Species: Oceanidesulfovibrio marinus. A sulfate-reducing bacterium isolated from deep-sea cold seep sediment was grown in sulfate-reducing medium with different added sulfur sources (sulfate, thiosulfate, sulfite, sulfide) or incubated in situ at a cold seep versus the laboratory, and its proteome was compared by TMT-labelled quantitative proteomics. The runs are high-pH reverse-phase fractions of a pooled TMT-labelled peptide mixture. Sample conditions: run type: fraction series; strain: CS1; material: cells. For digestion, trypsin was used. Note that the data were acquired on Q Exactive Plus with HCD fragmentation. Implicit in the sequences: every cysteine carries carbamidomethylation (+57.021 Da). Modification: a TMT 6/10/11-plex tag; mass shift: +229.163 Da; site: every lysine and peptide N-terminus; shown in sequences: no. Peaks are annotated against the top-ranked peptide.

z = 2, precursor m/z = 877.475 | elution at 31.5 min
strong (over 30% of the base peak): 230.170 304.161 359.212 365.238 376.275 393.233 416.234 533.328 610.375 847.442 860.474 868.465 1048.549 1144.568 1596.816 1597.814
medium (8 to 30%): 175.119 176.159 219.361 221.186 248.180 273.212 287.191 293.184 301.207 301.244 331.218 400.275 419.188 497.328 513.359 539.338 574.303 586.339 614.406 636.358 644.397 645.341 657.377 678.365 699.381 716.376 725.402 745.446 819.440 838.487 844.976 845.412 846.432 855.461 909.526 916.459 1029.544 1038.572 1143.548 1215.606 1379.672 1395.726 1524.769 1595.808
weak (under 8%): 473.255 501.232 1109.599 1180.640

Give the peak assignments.
230.170 (tag ion), 610.375 (y3+), 376.275 (y1+), 1144.568 (b10+), 868.465 (precursor-H2O++), 359.212 (b1+), 416.234 (b2+), 574.303 (b4+), 909.526 (y6+), 539.338 (y2+), 845.412 (b7+), 725.402 (y4+), 716.376 (b6+), 645.341 (b5+), 916.459 (b8+), 1029.544 (b9+), 1215.606 (b11+), 331.218 (a1+), 838.487 (y5+), 1395.726 (y12+), 1038.572 (y7+), 1109.599 (y8+), 473.255 (b3+), 1180.640 (y9+)

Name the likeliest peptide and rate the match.
* EGGTAAEALDAYK (confidence 99%)

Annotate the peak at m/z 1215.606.
For m/z 1215.606, the assignment is b11+: the first 11 residues (EGGTAAEALDA), charge 1+.

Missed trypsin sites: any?
None present.